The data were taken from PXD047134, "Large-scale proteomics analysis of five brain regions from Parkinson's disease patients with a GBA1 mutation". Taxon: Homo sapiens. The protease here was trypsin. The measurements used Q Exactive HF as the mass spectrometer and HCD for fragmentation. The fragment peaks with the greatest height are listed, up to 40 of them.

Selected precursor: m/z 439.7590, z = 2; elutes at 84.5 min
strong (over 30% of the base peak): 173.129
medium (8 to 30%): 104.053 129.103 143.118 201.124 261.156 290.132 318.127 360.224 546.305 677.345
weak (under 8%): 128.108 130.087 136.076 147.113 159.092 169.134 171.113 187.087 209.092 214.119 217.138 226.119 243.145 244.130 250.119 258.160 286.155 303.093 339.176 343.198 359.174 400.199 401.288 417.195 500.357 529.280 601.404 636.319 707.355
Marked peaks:
136.08	Imm-Y
250.12	a2
401.29	y3
500.36	y4
601.40	y5
Candidate peptides:
- NYTVLLR (confidence 0.80)
- another sequence or form (confidence 0.20)